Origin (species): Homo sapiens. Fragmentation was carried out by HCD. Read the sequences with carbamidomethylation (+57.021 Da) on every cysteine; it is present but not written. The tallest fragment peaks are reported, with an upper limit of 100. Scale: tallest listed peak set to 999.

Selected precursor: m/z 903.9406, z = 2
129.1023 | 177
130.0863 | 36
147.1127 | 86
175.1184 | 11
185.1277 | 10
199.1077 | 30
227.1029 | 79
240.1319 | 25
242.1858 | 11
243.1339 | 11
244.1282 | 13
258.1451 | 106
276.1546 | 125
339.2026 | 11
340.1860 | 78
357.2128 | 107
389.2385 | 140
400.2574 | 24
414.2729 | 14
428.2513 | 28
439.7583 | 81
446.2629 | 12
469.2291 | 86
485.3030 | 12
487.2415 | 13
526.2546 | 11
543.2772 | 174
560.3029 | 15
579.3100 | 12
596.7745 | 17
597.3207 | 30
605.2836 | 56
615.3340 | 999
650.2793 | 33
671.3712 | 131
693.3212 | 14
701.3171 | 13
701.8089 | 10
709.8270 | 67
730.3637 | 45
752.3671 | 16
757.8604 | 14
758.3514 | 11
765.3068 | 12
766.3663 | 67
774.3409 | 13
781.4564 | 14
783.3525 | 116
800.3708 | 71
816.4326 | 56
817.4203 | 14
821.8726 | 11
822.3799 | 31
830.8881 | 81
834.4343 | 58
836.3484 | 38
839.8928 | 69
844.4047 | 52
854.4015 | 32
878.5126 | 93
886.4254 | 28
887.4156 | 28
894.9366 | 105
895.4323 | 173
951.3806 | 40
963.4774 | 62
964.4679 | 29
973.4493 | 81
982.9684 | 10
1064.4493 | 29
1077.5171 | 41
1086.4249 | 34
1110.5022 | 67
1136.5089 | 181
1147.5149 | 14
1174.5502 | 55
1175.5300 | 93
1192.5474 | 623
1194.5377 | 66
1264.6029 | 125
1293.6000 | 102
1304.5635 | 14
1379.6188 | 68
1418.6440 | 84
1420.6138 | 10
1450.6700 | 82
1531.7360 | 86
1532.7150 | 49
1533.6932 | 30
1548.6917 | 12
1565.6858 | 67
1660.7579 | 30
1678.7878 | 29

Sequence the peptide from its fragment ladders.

Precursor at m/z 903.9406 and 2+, hence neutral mass 1805.867 Da.

y-ion ladder, read starting at the C-terminus, from H2O plus a proton (19.018):
y1 147.1127: +128.0949 = K
y2 276.1546: +129.0419 = E
y3 389.2385: +113.0839 = L/I
y5 615.3340: +226.0955 = a gap (could be E + P, in either order)
y6 730.3637: +115.0297 = D
y7 844.4047: +114.0410 = N
y8 973.4493: +129.0446 = E
y9 1136.5089: +163.0596 = Y
y10 1264.6029: +128.0940 = K
y11 1379.6188: +115.0159 = D
y12 1450.6700: +71.0512 = A
y13 1565.6858: +115.0158 = D
y14 1678.7878: +113.1020 = L/I
Taking the last y ion from MH+ leaves 128.09 = K

b ions read from the N-terminal end; the starting point is a proton (1.007):
b2 242.1858: +241.1785 = a gap (could be K + L/I, in either order)
b3 357.2128: +115.0270 = D
b4 428.2513: +71.0385 = A
b5 543.2772: +115.0259 = D
b6 671.3712: +128.0940 = K
b7 834.4343: +163.0631 = Y
b8 963.4774: +129.0431 = E
b9 1077.5171: +114.0397 = N
b10 1192.5474: +115.0303 = D
b12 1418.6440: +226.0966 = a gap (could be E + P, in either order)
b13 1531.7360: +113.0920 = L/I
Going from the last b ion to the whole peptide (MH+ minus water): 257.13 = a gap (could be A + W, or E + K, in either order)

That gives KLDADKYEND(226.0966 Da)LEK; these steps do not settle the rest. L is written for L/I.

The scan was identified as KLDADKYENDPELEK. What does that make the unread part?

226.0966 = PE (calculated 226.095)
The whole peptide comes to 1805.868 Da, against 1805.867 measured.

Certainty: almost certain
Assigned peaks:
129.1023 y(1)-H2O
130.0863 y(1)-NH3
147.1127 y(1)
199.1077 internal-PE-CO
227.1029 internal-PE
242.1858 b(2)
243.1339 internal-EL
244.1282 internal-DK
258.1451 y(2)-H2O
276.1546 y(2)
339.2026 b(3)-H2O
340.1860 b(3)-NH3
357.2128 b(3)
389.2385 y(3)
400.2574 a(4)
428.2513 b(4)
469.2291 internal-PELE
526.2546 b(5)-NH3
543.2772 b(5)
596.7745 b(10)++
597.3207 y(5)-H2O
615.3340 y(5)
671.3712 b(6)
701.3171 b(12)-NH3++
709.8270 b(12)++
730.3637 y(6)
757.8604 b(13)-NH3++
766.3663 b(13)++
774.3409 y(13)-H2O++
783.3525 y(13)++
822.3799 b(14)-NH3++
830.8881 b(14)++
834.4343 b(7)
839.8928 y(14)++
844.4047 y(7)
894.9366 precursor-H2O++
895.4323 precursor-NH3++
963.4774 b(8)
973.4493 y(8)
1077.5171 b(9)
1136.5089 y(9)
1175.5300 b(10)-NH3
1192.5474 b(10)
1264.6029 y(10)
1379.6188 y(11)
1418.6440 b(12)
1450.6700 y(12)
1531.7360 b(13)
1565.6858 y(13)
1660.7579 b(14)
1678.7878 y(14)